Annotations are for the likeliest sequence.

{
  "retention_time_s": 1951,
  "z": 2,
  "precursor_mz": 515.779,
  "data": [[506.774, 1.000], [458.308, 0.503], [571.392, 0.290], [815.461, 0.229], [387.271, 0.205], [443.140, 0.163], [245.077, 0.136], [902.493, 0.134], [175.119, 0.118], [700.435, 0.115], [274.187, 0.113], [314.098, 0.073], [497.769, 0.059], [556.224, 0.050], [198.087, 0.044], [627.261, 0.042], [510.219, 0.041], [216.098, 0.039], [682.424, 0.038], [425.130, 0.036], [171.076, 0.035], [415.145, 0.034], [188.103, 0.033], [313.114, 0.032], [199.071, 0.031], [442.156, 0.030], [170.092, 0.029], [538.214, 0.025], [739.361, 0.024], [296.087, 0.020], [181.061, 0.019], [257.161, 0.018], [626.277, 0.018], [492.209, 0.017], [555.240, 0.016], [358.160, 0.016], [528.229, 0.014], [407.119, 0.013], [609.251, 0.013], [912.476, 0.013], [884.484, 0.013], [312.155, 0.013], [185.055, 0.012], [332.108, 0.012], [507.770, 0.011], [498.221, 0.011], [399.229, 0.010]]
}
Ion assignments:
175.12 y1
188.10 a2
198.09 b2-18
199.07 b2-17
216.10 b2
245.08 internal-DE
257.16 y2-17
274.19 y2
313.11 b3-18
314.10 b3-17
332.11 internal-SDE
358.16 internal-DEL
387.27 y3
399.23 y7-18^2
442.16 b4-18
443.14 b4-17
458.31 y4
506.77 parent-18^2
555.24 b5-18
556.22 b5-17
571.39 y5
626.28 b6-18
627.26 b6-17
682.42 y6-18
700.44 y6
739.36 b7-18
815.46 y7
884.48 y8-18
902.49 y8
Candidate sequences:
1. QSDELALVR (confidence 99%)
Monoisotopic mass: 1029.5455 Da | Bond coverage: 8 of 8 | Source protein: Ribosome-binding protein 1 (RRBP1, Q9P2E9) | Taxon: Homo sapiens | Neutral mass: 1029.543 Da | Stretches of unproven order: none

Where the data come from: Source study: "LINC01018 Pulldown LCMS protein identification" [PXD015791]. This sample is of Homo sapiens origin. Conditions of this sample: strain: humanized TK-NOG mouse; material: liver tissue lysate; treatment: LINC01018 RNA pull-down; extract: biotin-RNA pull-down eluate. Proteins were subjected to digestion with trypsin. Spectra were acquired by HCD fragmentation; the instrument was Orbitrap Fusion Lumos.